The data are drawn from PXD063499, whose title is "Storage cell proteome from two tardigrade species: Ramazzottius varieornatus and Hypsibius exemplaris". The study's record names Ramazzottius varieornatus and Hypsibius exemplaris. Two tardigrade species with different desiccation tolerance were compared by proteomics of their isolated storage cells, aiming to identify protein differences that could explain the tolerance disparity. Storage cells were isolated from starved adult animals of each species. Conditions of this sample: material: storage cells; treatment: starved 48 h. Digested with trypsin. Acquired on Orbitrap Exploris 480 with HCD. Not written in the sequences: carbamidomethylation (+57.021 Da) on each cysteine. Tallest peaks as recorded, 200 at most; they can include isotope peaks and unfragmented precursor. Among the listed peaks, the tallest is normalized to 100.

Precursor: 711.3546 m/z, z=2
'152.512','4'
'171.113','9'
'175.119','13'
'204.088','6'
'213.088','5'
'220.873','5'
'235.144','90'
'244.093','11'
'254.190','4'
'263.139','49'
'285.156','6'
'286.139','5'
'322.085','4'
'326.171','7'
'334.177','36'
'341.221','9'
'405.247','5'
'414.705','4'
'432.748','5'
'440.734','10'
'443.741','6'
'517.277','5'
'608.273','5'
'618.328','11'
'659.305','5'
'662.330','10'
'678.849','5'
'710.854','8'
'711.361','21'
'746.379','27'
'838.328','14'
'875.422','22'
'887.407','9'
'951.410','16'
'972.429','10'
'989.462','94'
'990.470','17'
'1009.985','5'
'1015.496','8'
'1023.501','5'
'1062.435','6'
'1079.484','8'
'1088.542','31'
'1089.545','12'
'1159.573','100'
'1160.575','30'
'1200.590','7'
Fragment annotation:
y1 +R: 175.119
y4 +NLD: 517.277
y5 +T: 618.328
y6 +Q: 746.379
y7 +E: 875.422
y8 +N: 989.462
y9 +V: 1088.542
y10 +A: 1159.573
b2 +YV: 263.139
b3 +A: 334.177
y8-NH3: 972.429
b6-NH3: 659.305
a2: 235.144
internal-VA: 171.113
internal-NE: 244.093
internal-AVN: 285.156
y8+i: 990.470
y9+i: 1089.545
y10+i: 1160.575
Candidate sequences:
1. YVAVNEQTNLDR: confident
Bond coverage: 8 of 11; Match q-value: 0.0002; Source protein: ATP-citrate synthase (RvY_16160-1, A0A1D1W585); Residues: 31-42; Precursor neutral mass: 1420.695 Da; Residues the ladder does not order: Y1-V2, N9-D11